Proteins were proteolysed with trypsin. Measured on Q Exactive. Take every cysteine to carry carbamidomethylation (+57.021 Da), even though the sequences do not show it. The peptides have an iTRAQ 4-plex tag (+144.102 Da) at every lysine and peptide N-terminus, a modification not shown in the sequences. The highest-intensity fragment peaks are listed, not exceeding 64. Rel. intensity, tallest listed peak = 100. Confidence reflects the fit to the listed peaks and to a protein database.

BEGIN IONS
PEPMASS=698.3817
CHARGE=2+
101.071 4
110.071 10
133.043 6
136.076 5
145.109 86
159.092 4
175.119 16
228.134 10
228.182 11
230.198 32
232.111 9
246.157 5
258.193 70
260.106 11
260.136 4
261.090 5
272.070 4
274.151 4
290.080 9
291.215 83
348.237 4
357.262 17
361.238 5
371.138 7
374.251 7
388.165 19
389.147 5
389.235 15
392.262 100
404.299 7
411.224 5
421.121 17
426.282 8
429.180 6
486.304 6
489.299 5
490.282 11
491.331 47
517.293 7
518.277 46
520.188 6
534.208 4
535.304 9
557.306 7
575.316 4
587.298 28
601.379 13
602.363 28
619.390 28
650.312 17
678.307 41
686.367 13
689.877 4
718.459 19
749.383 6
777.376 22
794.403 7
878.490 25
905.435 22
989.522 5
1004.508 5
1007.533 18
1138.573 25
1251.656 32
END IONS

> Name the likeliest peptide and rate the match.
LMECVQVTK [99%]

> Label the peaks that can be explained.
Q immonium = 101.071, C(cam) immonium = 133.043, cleaved tag = 145.109, int VQ = 228.134, a1 = 230.198, int CV-CO = 232.111, b1 = 258.193, int CV = 260.106, int ME = 261.090, int EC-H2O = 272.070, int EC = 290.080, y1 = 291.215, a2 = 361.238, int ECV-H2O = 371.138, y2-H2O = 374.251, int CVQ = 388.165, int ECV = 389.147, b2 = 389.235, y2 = 392.262, int MEC = 421.121, a3 = 490.282, y3 = 491.331, b3 = 518.277, int MECV = 520.188, y4-H2O = 601.379, y4-NH3 = 602.363, y4 = 619.390, a4 = 650.312, b4 = 678.307, y5 = 718.459, a5 = 749.383, b5 = 777.376, y6 = 878.490, b6 = 905.435, y7-H2O = 989.522, b7 = 1004.508, y7 = 1007.533, y8 = 1138.573

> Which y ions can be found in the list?
y1, y2, y3, y4, y5, y6, y7 and y8.

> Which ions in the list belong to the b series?
b1, b2, b3, b4, b5, b6 and b7.

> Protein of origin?
ATP-dependent 6-phosphofructokinase, liver type (Pfkl, P12382), residues 348 to 356 (other genes whose proteins hold it: 1).